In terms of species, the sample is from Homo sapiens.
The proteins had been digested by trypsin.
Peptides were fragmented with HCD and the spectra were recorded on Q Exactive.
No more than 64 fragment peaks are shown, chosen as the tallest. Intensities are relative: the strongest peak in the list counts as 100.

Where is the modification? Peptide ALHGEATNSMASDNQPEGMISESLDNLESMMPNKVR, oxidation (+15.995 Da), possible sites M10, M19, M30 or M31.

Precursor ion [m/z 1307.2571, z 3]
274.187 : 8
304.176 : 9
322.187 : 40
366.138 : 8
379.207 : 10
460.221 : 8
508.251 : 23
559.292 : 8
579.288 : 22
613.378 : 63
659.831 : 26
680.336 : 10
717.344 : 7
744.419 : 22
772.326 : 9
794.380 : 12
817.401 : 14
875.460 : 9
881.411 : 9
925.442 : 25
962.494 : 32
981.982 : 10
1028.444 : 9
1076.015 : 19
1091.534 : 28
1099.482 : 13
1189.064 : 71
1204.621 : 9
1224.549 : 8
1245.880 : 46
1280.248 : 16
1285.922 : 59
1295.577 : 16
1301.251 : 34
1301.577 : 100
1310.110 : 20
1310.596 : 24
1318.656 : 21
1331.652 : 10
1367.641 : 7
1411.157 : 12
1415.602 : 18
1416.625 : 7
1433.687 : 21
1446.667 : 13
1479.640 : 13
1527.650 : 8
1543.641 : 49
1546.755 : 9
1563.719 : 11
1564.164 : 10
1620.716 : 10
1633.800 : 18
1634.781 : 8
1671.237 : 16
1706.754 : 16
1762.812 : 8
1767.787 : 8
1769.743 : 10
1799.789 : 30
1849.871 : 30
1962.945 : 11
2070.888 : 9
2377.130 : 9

It is M10, and not M19, that fits y21²⁺ at 1189.064, y23²⁺ at 1310.110 and b15 at 1543.641. The assignment to M10 agrees with y8 at 962.494, y21²⁺ at 1189.064 and b15 at 1543.641, while the assignment to M30 does not. Modification at M10 explains y8 at 962.494, y21²⁺ at 1189.064 and b15 at 1543.641; modification at M31 does not. The modification resides on M10; written in full, ALHGEATNSM[+15.9949]ASDNQPEGMISESLDNLESMMPNKVR.

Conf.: high
Fragment matches: 1301.577 p-H2O³⁺ M+1; 1189.064 y21²⁺; 613.378 y5; 1285.922 p-CH4SO³⁺; 1543.641 b15; 1245.880 y34³⁺; 322.187 b3; 1301.251 p-H2O³⁺; 962.494 y8; 1799.789 y33²⁺; 1849.871 y16; 1091.534 y9; 659.831 y11²⁺; 925.442 y16²⁺; 508.251 b5; 744.419 y6; 579.288 b6; 1433.687 y12; 1318.656 y11; 1310.110 y23²⁺; 1076.015 y19²⁺; 1633.800 y14; 1706.754 y31²⁺; 1671.237 y30²⁺; 817.401 y14²⁺; 1099.482 b11; 1446.667 y26²⁺; 1479.640 b28²⁺; 1411.157 y25²⁺; 794.380 b8; 1962.945 y17; 1620.716 y29²⁺; 680.336 b7; 379.207 b4; 981.982 y17²⁺; 1769.743 b17; 2070.888 b20; 1546.755 y13; 875.460 y7; 881.411 b9; 304.176 b3-H2O; 1028.444 b10; 1204.621 y10; 2377.130 y21; 772.326 b15²⁺; 1767.787 y33-CH4SO²⁺; 274.187 y2; 717.344 y12²⁺; 1367.641 y24²⁺